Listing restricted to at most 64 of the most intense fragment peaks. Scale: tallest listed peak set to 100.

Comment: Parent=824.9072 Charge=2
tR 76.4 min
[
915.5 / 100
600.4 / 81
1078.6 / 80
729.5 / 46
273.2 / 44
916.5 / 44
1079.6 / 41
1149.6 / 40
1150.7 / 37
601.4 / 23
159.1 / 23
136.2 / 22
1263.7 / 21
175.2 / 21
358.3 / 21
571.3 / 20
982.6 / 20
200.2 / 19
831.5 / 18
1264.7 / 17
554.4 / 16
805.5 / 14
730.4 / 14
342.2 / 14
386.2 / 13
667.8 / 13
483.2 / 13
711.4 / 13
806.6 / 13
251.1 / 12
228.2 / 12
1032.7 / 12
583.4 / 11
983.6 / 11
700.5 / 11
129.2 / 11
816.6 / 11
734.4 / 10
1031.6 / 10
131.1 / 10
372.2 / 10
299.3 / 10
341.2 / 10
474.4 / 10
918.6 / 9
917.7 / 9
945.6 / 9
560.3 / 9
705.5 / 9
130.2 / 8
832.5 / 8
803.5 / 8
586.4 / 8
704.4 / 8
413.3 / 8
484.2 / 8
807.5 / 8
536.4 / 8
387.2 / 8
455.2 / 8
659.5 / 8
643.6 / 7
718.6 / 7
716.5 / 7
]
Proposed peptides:
  SANINAYWEPNTLR: tentative
  SANLNAYWEPNTLR: tentative
Leucine and isoleucine cannot be told apart here.
Measured neutral mass: 1647.800 Da
Peak annotations (best match):
915.5 → y7
600.4 → y5
1078.6 → y8
729.5 → y6
273.2 → b3
916.5 → y7 13C
1079.6 → y8 13C
1149.6 → y9
1150.7 → y9 13C
601.4 → y5 13C
136.2 → imm. Y
1263.7 → y10
175.2 → y1
358.3 → a4
571.3 → b6
1264.7 → y10 13C
554.4 → b6-17
730.4 → y6 13C
386.2 → b4
483.2 → b5-17
583.4 → y5-17
734.4 → b7
131.1 → a2
372.2 → y3-17
716.5 → b7-18

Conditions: Protease used: trypsin. The spectra come from Orbitrap Fusion, and fragmentation was by HCD. Fragment masses are of low resolution, good to about 0.5 m/z.